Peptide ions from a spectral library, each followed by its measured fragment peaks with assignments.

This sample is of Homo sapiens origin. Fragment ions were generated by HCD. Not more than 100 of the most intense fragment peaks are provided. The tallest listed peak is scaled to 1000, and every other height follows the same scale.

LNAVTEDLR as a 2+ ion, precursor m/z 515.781
110.072; 15,
120.081; 19,
125.841; 11,
129.102; 71,
129.111; 10,
130.086; 18,
133.086; 27,
136.076; 30,
141.066; 13,
141.102; 18,
143.118; 21,
145.084; 11,
147.113; 15,
155.070; 18,
155.118; 19,
158.093; 96 [y1-NH3],
160.417; 10,
169.414; 11,
171.151; 12,
174.069; 14,
175.119; 156 [y1],
178.687; 11,
183.113; 192 [int(VT-H2O)],
186.087; 21 [int(NA)],
194.082; 22,
200.140; 76 [a2],
201.124; 29 [int(VT)],
211.108; 125 [b2-NH3],
215.140; 19,
218.150; 21,
225.099; 16,
228.113; 30,
228.135; 611 [b2],
240.133; 31,
249.160; 26,
254.150; 101,
271.176; 32 [a3],
282.145; 27 [b3-NH3],
285.156; 19 [int(NAV)],
288.203; 784 [y2],
294.182; 19,
299.172; 343 [b3],
346.126; 70 [int(TED)],
352.942; 17,
353.219; 304,
370.248; 20,
378.689; 38,
395.674; 25,
403.233; 113 [y3],
430.230; 35,
499.272; 24,
532.276; 110 [y4],
604.306; 20,
616.292; 22 [y5-NH3],
618.649; 19,
633.321; 1000 [y5],
638.392; 18,
659.317; 37,
688.003; 19,
732.389; 491 [y6],
756.370; 122,
803.427; 815 [y7],
896.368; 22,
900.440; 21 [y8-NH3],
917.467; 215 [y8]
Reliability: 99%

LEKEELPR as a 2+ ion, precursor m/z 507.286
115.087; 14,
129.103; 703,
140.082; 14,
152.107; 34,
158.092; 19 [y1-NH3],
170.118; 13,
175.119; 145 [y1],
180.103; 12,
195.114; 17,
197.129; 54,
205.098; 12,
212.139; 11,
213.124; 37,
215.139; 415 [a2],
222.124; 78,
223.108; 11,
240.135; 263 [int(EK-H2O)],
241.117; 19,
243.135; 169 [b2],
254.163; 11 [y2-H2O],
255.145; 199 [y2-NH3],
258.145; 57 [int(EK)],
259.094; 14 [int(EE)],
272.172; 284 [y2],
349.236; 16,
351.167; 43,
369.179; 15,
377.709; 136 [y6-NH3^2+],
385.256; 385 [y3],
386.219; 137 [y6^2+],
387.184; 16,
441.738; 52 [y7-H2O^2+],
464.253; 16,
482.263; 34 [b4-H2O],
489.270; 14,
489.773; 15,
496.288; 40 [y4-H2O],
498.786; 11,
500.272; 86 [b4],
514.300; 540 [y4],
611.305; 13 [b5-H2O],
625.332; 138 [y5-H2O],
629.317; 13 [b5],
643.342; 1000 [y5],
653.326; 32,
754.409; 13 [y6-NH3],
771.437; 603 [y6],
900.479; 60 [y7]
Reliability: 99%

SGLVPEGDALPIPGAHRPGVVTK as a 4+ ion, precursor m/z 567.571
129.103; 46 [y1-H2O],
130.087; 30 [y1-NH3],
145.061; 18 [b2],
147.113; 53 [y1],
155.082; 20 [int(PG)],
183.150; 249 [int(LP-CO)],
185.166; 24,
199.108; 87 [int(PE-CO)],
211.145; 87 [int(LP)],
213.124; 36,
226.119; 18 [int(PGA)],
227.103; 85 [int(PE)],
230.151; 38 [a3],
244.094; 27 [int(GDA)],
248.161; 74 [y2],
258.146; 363 [b3],
284.089; 12,
284.125; 38 [int(PEG)],
329.219; 55 [y3-H2O],
340.667; 13,
347.229; 18 [y3],
353.147; 15,
355.126; 15,
357.214; 72 [b4],
372.718; 10,
373.553; 86 [y11^3+],
381.140; 22,
386.715; 22,
399.152; 160 [int(PEGD)],
436.251; 48,
442.196; 17,
443.600; 12 [y13^3+],
447.271; 14 [y8^2+],
452.180; 17,
470.189; 83 [int(PEGDA)],
477.769; 18,
482.789; 16 [y9^2+],
486.774; 47,
495.780; 32,
511.302; 37 [y10^2+],
519.280; 33 [int(PGAHR)],
550.821; 47 [y11-H2O^2+],
555.279; 65,
559.827; 1000 [y11^2+],
565.261; 16,
583.273; 93 [int(PEGDAL)],
600.375; 38 [y6],
616.370; 36 [y12^2+],
637.688; 71 [y19^3+],
664.895; 246 [y13^2+],
680.329; 16,
682.340; 15,
721.439; 21 [y14^2+],
727.325; 22,
737.351; 12 [b8-H2O],
755.361; 20 [b8],
756.484; 12,
756.956; 22 [y15^2+],
757.468; 18,
772.423; 21,
793.417; 14,
798.399; 14 [a9],
808.385; 21 [b9-H2O],
826.396; 87 [b9],
842.980; 44 [y17^2+],
843.487; 50 [y17^2+ M+1],
871.492; 40,
893.531; 19 [y8],
907.499; 23 [y18^2+],
939.481; 27 [b10],
954.536; 11,
990.554; 16,
1021.593; 21 [y10],
1118.646; 145 [y11],
1328.786; 17 [y13]
Reliability: 99%

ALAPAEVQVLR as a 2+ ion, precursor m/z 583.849
110.072; 179,
114.038; 65,
115.087; 13,
116.070; 11,
120.081; 66,
121.701; 11,
121.754; 11,
121.814; 11,
129.102; 68,
130.065; 15,
130.087; 34,
136.076; 77,
141.093; 25,
141.102; 356,
141.700; 12,
143.119; 12,
147.113; 39,
157.134; 551 [a2],
159.092; 16,
167.117; 12 [b2-H2O],
169.097; 427,
173.092; 18,
175.119; 262 [y1],
183.114; 22,
183.149; 21,
185.129; 681 [b2],
187.090; 17,
195.114; 24,
196.966; 107,
201.088; 22,
201.124; 30,
211.145; 76,
213.992; 128,
215.085; 17,
215.139; 16,
225.070; 33,
228.134; 18,
229.118; 17,
232.008; 15,
237.992; 18,
239.115; 18,
240.134; 30 [int(APA)],
243.081; 28,
247.144; 16,
255.019; 152,
256.004; 247,
256.166; 102 [b3],
256.998; 17,
265.999; 88,
273.029; 32,
274.014; 270,
279.019; 79,
284.010; 845,
288.203; 91 [y2],
289.163; 146,
295.118; 21,
297.030; 205,
298.141; 231 [int(PAE)],
300.132; 22,
310.175; 19,
312.147; 72,
315.040; 1000,
323.113; 20,
327.200; 18 [int(VQV)],
327.763; 15,
328.859; 30,
339.167; 22,
340.141; 308,
342.165; 33,
369.220; 32,
387.273; 94 [y3],
397.209; 31 [int(PAEV)],
409.953; 82,
418.681; 22,
447.200; 23,
453.980; 102,
455.968; 93,
456.269; 158 [y8^2+],
465.965; 24,
471.988; 351,
479.968; 105,
496.994; 329,
497.324; 30 [y4-H2O],
497.978; 21,
507.974; 118,
509.988; 28,
515.332; 290 [y4],
520.993; 79,
525.264; 28 [int(PAEVQ)],
551.256; 20,
606.319; 21,
614.399; 470 [y5],
743.441; 651 [y6],
796.469; 30 [y7-H2O],
814.477; 604 [y7],
909.358; 25,
910.375; 36,
911.532; 700 [y8],
982.575; 154 [y9],
1088.113; 22
Reliability: 99%